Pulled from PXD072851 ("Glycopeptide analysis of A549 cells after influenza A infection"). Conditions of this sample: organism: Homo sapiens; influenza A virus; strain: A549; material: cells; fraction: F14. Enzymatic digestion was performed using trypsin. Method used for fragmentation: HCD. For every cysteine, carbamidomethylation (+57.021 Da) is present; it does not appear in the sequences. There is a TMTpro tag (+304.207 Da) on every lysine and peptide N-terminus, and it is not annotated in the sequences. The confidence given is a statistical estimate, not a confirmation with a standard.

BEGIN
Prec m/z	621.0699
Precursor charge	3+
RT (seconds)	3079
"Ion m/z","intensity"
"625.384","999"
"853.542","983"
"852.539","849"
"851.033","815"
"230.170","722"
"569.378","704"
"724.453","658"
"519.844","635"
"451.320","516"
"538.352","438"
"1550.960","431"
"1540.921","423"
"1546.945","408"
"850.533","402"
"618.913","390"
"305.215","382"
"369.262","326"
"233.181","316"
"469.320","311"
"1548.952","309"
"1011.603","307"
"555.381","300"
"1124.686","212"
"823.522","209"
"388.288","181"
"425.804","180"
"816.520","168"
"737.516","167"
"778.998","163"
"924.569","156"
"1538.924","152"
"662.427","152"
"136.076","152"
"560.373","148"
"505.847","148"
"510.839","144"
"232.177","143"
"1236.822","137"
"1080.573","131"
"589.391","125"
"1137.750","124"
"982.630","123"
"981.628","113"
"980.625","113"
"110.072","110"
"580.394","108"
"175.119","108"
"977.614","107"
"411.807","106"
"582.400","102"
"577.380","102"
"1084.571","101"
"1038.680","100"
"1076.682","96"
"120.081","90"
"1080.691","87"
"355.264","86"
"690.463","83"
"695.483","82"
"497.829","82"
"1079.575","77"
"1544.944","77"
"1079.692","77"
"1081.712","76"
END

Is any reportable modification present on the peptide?
No, none.

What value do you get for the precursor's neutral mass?
With 1.00728 as the proton mass, (m/z − 1.00728) × 3 = 1860.188 Da.

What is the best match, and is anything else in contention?
KISTVVSSK
Confidence: confident

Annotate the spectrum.
451.320 [y(1)], 538.352 [y(2)], 625.384 [y(3)], 724.453 [y(4)], 823.522 [y(5)], 924.569 [y(6)], 1011.603 [y(7)], 1124.686 [y(8)], 737.516 [b(1)], 369.262 [b(1)++], 425.804 [b(2)++], 469.320 [b(3)++], 1038.680 [b(4)], 519.844 [b(4)++], 1137.750 [b(5)], 569.378 [b(5)++], 1236.822 [b(6)], 618.913 [b(6)++], 662.427 [b(7)++], 510.839 [b(4)-H2O++], 560.373 [b(5)-H2O++], 305.215 [intact tag]